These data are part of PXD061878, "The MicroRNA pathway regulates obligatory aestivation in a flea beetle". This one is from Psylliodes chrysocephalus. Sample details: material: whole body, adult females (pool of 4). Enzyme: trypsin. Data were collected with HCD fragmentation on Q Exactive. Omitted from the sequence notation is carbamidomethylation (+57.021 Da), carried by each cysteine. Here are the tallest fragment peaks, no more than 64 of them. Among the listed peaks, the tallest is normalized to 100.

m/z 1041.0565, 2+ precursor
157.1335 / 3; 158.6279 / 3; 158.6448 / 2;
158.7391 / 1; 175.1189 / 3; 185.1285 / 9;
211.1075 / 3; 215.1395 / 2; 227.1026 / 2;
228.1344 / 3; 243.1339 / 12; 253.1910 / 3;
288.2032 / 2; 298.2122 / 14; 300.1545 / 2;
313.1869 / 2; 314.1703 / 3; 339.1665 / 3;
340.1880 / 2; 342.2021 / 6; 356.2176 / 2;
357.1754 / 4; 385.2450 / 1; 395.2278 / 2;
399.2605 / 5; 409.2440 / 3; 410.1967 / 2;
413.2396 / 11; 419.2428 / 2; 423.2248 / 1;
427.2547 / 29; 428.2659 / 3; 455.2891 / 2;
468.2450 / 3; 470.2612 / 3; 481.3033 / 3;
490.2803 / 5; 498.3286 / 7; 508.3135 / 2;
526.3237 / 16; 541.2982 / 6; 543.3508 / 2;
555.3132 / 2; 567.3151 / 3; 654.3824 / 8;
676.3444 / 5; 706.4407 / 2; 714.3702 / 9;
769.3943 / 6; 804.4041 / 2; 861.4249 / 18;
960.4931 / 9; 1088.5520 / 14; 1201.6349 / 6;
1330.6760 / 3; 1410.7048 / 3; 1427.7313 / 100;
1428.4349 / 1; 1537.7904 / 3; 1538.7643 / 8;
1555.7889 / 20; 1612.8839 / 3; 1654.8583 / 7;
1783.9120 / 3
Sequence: ALIEVQPEIQVGQGEAMLR
Confidence: confident, 99%
Modified residues: none
Theoretical neutral mass: 2080.0987 Da
Precursor mass error: -0.1 ppm
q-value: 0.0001
Protein match: Acetyl-CoA carboxylase (PSYICH_LOCUS350, A0A9P0CJ11)
Organism: Psylliodes chrysocephalus
Precursor neutral mass: 2080.098 Da
Stretches of unproven order: A1-L2, G14-E15
Identified fragments: y1 175.1189, y2 288.2032, y3 419.2428, y4 490.2803, y6 676.3444, y7 804.4041, y8 861.4249, y9 960.4931, y10 1088.5520, y11 1201.6349, y12 1330.6760, y13 1427.7313, y13++ 714.3702, y14 1555.7889, y15 1654.8583, y16 1783.9120, b2 185.1285, b3 298.2122, b4 427.2547, b5 526.3237, b6 654.3824, y13-NH3 1410.7048, y14-H2O 1537.7904, y14-NH3 1538.7643, y14-H2O++ 769.3943, b4-H2O 409.2440, b5-H2O 508.3135, a2 157.1335, a4 399.2605, a5 498.3286, int(IE-CO) 215.1395, int(PE) 227.1026, int(VQ) 228.1344, int(IE) 243.1339, int(EVQ-H2O) 339.1665, int(PEI) 340.1880, int(IEV) 342.2021, int(LIE) 356.2176, int(EVQ) 357.1754, int(LIEV) 455.2891, int(QPEI) 468.2450, int(IEVQ) 470.2612, int(PEIQV) 567.3151